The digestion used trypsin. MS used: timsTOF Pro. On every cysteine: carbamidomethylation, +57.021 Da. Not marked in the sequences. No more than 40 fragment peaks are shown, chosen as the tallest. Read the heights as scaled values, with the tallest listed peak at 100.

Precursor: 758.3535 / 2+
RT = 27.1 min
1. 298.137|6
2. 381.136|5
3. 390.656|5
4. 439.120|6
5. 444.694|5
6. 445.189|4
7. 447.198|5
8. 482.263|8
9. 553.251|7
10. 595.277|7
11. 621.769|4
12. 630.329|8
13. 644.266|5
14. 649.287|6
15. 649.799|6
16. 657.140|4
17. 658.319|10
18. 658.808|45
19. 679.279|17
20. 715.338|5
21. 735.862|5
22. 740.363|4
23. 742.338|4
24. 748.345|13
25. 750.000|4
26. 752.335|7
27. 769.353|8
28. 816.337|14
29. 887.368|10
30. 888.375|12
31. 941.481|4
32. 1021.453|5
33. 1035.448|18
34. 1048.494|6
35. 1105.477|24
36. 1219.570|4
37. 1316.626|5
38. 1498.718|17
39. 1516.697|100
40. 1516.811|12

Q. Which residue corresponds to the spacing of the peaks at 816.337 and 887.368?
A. The observed gap, 71.031, agrees with the residue mass of alanine (A), 71.037.

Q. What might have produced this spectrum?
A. AEPLAFAHSQECR
Conf.: near certain, 99%
Competing matches: none close

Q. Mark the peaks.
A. b3 298.137, b5 482.263, y9++ 553.251, y11-NH3++ 649.799, y11++ 658.319, y5 679.279, y6 816.337, y7 887.368, y9 1105.477

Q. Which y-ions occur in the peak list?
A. y5, y6, y7, y9 and y11.

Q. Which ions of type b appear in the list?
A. b3 and b5.

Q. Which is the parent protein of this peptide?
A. Apolipoprotein B-100-like (LOC109112641, A0A9Q9XJ94, Cyprinus carpio), residues 1826 to 1838.

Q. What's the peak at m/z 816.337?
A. Ion: y6. m/z: 816.337. Corresponds to the last 6 residues (HSQECR), charge 1+.